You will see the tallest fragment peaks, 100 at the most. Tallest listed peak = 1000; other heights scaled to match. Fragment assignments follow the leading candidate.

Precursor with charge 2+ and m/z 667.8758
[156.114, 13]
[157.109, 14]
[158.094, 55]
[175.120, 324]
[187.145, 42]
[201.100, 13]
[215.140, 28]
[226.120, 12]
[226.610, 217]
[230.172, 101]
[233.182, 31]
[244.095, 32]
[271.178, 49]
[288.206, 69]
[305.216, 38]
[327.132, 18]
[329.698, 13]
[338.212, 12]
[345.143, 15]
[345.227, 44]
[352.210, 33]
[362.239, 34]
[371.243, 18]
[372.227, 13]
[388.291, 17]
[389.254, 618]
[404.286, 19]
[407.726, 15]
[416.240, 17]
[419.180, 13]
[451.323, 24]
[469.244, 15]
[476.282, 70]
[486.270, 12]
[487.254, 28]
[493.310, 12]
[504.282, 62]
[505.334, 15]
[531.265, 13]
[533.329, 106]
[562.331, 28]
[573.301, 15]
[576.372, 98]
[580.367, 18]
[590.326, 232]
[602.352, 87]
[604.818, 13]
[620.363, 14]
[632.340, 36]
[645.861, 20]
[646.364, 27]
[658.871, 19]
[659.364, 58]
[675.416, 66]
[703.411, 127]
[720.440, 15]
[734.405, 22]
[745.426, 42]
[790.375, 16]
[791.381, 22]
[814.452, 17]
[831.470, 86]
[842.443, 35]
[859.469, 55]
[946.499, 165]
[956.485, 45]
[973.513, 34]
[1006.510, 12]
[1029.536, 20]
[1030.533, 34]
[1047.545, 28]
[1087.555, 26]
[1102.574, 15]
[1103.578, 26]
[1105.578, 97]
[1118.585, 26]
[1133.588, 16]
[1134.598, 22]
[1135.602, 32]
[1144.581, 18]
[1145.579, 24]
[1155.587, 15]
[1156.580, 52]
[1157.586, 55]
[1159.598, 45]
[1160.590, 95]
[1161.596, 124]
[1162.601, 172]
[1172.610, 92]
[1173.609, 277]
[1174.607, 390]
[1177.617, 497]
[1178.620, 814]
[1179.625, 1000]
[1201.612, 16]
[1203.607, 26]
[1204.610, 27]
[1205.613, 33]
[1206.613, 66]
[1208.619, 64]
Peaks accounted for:
175.120  y1+
288.206  y2+
389.254  y3+
504.282  y4+
632.340  y5+
745.426  y6+
859.469  y7+
973.513  y8+
362.239  b1+
476.282  b2+
590.326  b3+
703.411  b4+
831.470  b5+
946.499  b6+
1047.545  b7+
157.109  y1-H2O+
158.094  y1-NH3+
271.178  y2-NH3+
371.243  y3-H2O+
372.227  y3-NH3+
486.270  y4-H2O+
842.443  y7-NH3+
956.485  y8-NH3+
573.301  b3-NH3+
1029.536  b7-H2O+
562.331  a3+
675.416  a4+
658.871  prec-H2O++
659.364  prec-NH3++
327.132  int(QDT-H2O)
345.143  int(QDT)
305.216  cleaved tag
Ranked matches:
#1 (tmtpro)-GNNLQDTLR 99%
Modified residues: a TMTpro tag on the N-terminus | Molecular formula: C49[13C]7H96N16[15N]2O19 | Theoretical neutral mass: 1333.7275 Da | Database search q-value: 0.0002 | Species: Mus musculus | Neutral mass: 1333.737 Da | Residues whose order the peaks leave open: none

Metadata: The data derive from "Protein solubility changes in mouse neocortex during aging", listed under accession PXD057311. This sample is of Mus musculus origin. Sample details: run type: fraction series; material: neocortex; fraction: basic pH fraction 54. Proteins were digested with trypsin. MS instrument: Orbitrap Exploris 480 | fragmentation: HCD.